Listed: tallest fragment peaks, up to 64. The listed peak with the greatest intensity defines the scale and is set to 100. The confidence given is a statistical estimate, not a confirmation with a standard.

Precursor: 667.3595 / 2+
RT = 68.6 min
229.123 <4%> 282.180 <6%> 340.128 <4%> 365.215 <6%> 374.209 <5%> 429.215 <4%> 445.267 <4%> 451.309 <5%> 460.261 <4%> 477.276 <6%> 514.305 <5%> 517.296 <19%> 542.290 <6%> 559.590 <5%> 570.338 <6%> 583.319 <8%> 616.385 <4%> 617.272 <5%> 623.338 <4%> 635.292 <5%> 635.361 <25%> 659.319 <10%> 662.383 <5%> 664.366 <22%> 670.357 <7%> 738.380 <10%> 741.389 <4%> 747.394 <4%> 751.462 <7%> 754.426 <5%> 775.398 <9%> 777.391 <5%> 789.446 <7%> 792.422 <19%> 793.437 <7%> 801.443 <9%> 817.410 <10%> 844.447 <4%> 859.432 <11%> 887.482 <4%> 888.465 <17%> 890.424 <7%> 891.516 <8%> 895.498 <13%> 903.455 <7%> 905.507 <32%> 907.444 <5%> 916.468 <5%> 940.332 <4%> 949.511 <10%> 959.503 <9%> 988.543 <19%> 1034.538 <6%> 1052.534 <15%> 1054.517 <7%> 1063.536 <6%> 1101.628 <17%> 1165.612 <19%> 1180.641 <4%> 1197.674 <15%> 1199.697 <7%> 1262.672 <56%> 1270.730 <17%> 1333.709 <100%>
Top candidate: APLM(ox)LQFAALDK (0.99)
PTMs: oxidation on M4; Elemental formula: C61H100N14O17S; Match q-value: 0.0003
Peaks accounted for: 1333.709 = precursor; 1262.672 = y11; 905.507 = y8; 635.361 = precursor-CH4SO++; 664.366 = y6; 792.422 = y7; 1165.612 = y10; 517.296 = y5; 988.543 = y9-CH4SO; 888.465 = b8; 1101.628 = y10-CH4SO; 1052.534 = y9; 895.498 = b9-CH4SO; 775.398 = y7-NH3; 959.503 = b9; 583.319 = y10++; 670.357 = b6; 1034.538 = y9-H2O; 282.180 = b3; 542.290 = b5; 365.215 = b4-CH4SO; 514.305 = a5; 374.209 = internal-LM(ox)L; 623.338 = y11-NH3++; 429.215 = b4; 887.482 = y8-H2O

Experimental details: Protein cleavage by trypsin. Acquired on timsTOF Pro.